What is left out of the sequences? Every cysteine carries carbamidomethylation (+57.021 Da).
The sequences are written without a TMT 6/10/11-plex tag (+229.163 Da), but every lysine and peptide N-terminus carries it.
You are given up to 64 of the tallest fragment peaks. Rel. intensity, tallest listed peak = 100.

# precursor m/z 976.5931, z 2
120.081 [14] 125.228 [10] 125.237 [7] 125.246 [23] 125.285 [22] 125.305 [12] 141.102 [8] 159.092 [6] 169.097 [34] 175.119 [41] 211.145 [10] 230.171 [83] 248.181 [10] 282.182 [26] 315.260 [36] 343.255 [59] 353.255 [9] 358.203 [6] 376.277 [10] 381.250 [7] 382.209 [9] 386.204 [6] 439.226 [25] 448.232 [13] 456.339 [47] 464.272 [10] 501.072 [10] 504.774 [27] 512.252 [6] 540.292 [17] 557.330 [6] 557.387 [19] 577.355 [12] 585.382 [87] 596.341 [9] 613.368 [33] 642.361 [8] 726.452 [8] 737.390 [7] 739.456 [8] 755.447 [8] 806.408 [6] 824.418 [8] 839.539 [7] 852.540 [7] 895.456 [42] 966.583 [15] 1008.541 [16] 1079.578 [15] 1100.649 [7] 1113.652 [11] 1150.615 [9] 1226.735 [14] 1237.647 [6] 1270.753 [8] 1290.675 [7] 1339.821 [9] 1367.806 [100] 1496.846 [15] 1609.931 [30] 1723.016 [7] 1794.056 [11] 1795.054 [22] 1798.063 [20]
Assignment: ILEPGLNFLIPILDR
Confidence: 0.99
Next best: n/a
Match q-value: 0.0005
From protein: Band 7 domain-containing protein (stoml2, A0A8C5AG21)
Organism: Gadus morhua
Fragment ions: 175.119 is y1 | 613.368 is y5 | 726.452 is y6 | 839.539 is y7 | 1100.649 is y9 | 1270.753 is y11 | 1367.806 is y12 | 1496.846 is y13 | 1609.931 is y14 | 343.255 is b1 | 456.339 is b2 | 585.382 is b3 | 739.456 is b5 | 852.540 is b6 | 966.583 is b7 | 1113.652 is b8 | 1226.735 is b9 | 1339.821 is b10 | 386.204 is y3-NH3 | 596.341 is y5-NH3 | 315.260 is a1 | 557.387 is a3 | 211.145 is int. IP | 382.209 is int. PGLN | 642.361 is int. PGLNFL | 120.081 is imm(F) | 230.171 is tag ion

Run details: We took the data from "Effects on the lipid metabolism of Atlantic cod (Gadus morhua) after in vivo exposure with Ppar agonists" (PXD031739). The sample is from Gadus morhua. Cleaved with trypsin. The mass spectrometer used was Q Exactive, with HCD as the fragmentation method.